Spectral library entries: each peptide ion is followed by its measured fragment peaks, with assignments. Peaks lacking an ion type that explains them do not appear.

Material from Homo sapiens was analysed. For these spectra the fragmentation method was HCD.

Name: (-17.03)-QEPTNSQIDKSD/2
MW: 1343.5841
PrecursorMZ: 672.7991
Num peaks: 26
134.045 57 y1
171.112 104 internal PT-CO
181.097 58 internal PT-H2O
199.107 209 internal PT
203.066 39 y2-H2O
213.087 40 a2
221.076 411 y2
244.129 185 internal DK
295.139 195 internal PTN-H2O
313.149 326 internal PTN
330.140 49 internal NSQ
349.172 222 y3
400.185 55 internal PTNS
439.180 67 b4
464.197 442 y4
528.242 201 internal PTNSQ
543.755 101 y10-H2O++
544.252 480 y10-NH3++
552.761 999 y10++
577.281 229 y5
640.259 290 b6
641.327 89 internal PTNSQI
688.316 61 y6-NH3
705.342 107 y6
792.367 292 y7
906.407 102 y8
Conf.: confident, 99%

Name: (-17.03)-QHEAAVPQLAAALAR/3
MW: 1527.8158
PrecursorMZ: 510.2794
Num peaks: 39
115.087 183 internal AA-CO
143.082 35 internal AA
157.133 47 internal LA-CO
158.093 48 y1-NH3
175.119 164 y1
185.128 58 internal LA
198.124 41 internal PQ-CO
214.119 42 internal AAA
221.103 48 a2
226.119 488 internal PQ
229.130 65 y2-NH3
246.156 75 y2
249.098 145 b2
256.166 57 internal LAA
327.202 59 internal LAAA
339.203 48 internal PQL
342.212 37 y3-NH3
359.239 117 y3
378.140 150 b3
413.252 11 y4-NH3
422.701 32 b8++
430.277 315 y4
431.170 12 b4-H2O
447.263 48 y9-NH3++
449.178 558 b4
455.775 34 y9++
479.244 44 b9++
484.292 14 y5-NH3
492.220 40 a5
501.314 592 y5
520.215 999 b5
572.351 705 y6
591.289 108 a6
601.273 27 b6-H2O
619.283 615 b6
685.435 414 y7
796.470 91 y8-NH3
813.500 56 y8
844.395 150 b8
Conf.: confident, 99%

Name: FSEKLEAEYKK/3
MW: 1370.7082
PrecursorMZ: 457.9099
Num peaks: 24
102.056 38 immonium E
120.081 999 immonium F
129.103 498 y1-H2O
130.087 74 y1-NH3
136.076 134 immonium Y
147.113 125 y1
207.113 76 a2
235.108 27 b2
275.208 49 y2
371.229 23 internal EKL
438.271 57 y3
504.791 55 y8++
560.306 27 y9-H2O++
567.313 22 y4
569.310 17 y9++
605.327 21 b5
612.828 148 y10++
638.353 69 y5
734.374 27 b6
749.386 29 y6-H2O
767.394 82 y6
862.466 18 y7-H2O
880.479 114 y7
1008.577 38 y8
Conf.: confident, 99%